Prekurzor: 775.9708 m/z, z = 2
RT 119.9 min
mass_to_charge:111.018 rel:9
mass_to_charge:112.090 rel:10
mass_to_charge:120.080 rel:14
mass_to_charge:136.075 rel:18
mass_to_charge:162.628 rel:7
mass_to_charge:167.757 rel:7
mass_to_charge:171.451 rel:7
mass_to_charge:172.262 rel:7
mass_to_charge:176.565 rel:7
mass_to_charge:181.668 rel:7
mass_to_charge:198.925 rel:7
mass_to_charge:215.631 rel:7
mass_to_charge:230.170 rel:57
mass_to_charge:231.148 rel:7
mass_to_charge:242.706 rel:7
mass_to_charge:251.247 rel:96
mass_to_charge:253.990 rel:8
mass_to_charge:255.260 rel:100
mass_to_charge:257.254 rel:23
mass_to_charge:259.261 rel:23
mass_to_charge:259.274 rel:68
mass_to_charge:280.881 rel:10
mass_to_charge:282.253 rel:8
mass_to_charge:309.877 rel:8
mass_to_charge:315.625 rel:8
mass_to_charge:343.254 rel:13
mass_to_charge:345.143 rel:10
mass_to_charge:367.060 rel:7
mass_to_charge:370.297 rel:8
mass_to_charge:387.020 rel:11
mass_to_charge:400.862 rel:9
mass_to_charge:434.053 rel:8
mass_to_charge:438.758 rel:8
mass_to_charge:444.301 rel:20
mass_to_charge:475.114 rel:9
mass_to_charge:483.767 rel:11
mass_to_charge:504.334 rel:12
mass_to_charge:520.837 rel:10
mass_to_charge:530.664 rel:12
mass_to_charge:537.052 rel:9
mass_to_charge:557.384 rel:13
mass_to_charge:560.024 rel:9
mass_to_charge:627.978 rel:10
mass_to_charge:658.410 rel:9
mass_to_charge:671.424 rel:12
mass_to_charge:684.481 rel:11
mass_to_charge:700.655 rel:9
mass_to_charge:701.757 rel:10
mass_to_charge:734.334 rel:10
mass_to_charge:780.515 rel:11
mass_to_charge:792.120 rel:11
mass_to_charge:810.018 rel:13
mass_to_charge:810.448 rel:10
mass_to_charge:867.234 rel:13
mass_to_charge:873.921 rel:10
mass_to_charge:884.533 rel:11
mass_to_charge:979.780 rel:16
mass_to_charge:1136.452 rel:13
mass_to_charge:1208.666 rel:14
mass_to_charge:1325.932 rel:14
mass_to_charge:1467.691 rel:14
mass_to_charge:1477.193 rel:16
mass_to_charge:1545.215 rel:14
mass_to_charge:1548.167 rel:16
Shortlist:
  (+229.16)-LTLNVNYAGK(+229.16) 90%
Modifications: a TMT 6/10/11-plex tag on the N-terminus and a TMT 6/10/11-plex tag on K10
Monoisotopic mass: 1549.9234 Da
Precursor error: +2.4 ppm
Matched intensity: 18%
Bonds covered: 6 of 9
Species: Mytilus galloprovincialis
Precursor neutral mass: 1549.927 Da
Order not fixed by the main ion series: V5-N6, A8-K10
Annotation: tag ion (230.170); b2 (444.301); Imm-Y (136.075); y9 (1208.666); b1 (343.254); b3 (557.384); b4 (671.424); y3 (504.334); b6 (884.533)

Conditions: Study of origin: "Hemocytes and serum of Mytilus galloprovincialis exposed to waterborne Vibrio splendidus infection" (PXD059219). In terms of species, the sample is from Mytilus galloprovincialis. The digestion used trypsin. Acquisition instrument: LTQ Orbitrap Elite.